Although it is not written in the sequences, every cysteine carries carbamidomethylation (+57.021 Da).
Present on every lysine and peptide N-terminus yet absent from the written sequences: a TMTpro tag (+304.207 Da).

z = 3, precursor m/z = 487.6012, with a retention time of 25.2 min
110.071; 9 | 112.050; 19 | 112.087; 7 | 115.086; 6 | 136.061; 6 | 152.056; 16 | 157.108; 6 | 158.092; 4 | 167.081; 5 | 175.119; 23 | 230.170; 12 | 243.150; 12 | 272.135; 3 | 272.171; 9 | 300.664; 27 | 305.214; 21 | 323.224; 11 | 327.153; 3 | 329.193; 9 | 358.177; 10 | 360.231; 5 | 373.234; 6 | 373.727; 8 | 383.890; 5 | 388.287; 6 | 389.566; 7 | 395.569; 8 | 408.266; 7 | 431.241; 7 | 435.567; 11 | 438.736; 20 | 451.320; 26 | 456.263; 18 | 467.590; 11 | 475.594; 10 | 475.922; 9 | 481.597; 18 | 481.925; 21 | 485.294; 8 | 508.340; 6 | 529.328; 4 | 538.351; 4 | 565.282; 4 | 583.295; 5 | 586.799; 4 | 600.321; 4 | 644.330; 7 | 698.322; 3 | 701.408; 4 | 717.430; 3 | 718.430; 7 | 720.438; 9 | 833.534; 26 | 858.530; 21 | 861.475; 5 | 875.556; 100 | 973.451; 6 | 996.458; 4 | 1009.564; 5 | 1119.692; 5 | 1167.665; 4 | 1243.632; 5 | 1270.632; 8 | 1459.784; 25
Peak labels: y(1) +R (175.12); y(2) +P (272.17); y(3) +G (329.19); y(4) +R (485.29); y(4)++ (243.15); y(5) +D (600.32); y(5)++ (300.66); y(6)++ +D (358.18); b(4)++ (373.73); b(5) +D (861.48); b(5)++ (431.24); y(1)-H2O (157.11); y(1)-NH3 (158.09); y(5)-NH3 (583.30); y(6)-NH3 (698.32); b(8)-NH3++ (586.80); precursor-H2O+++ (481.60); precursor-NH3+++ (481.93); immonium R-NH3 (112.09); tag ion (305.21)
Likeliest peptide: RGLDDDRGPR - 99%
Theoretical neutral mass: 1459.7816 Da; Explained intensity: 30%; Cleavages seen: 6 of 9; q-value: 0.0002; Organism: Mus musculus; Precursor neutral mass: 1459.782 Da; Stretches of unproven order: R1-D4

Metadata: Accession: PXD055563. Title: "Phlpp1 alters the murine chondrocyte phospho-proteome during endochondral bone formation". The sample was obtained from Mus musculus. Sample details: material: chondrocytes; extract: phosphopeptide enriched (Fe-NTA); fraction: 04. Proteins were cut into peptides with trypsin. Spectra were acquired on Orbitrap Fusion Lumos.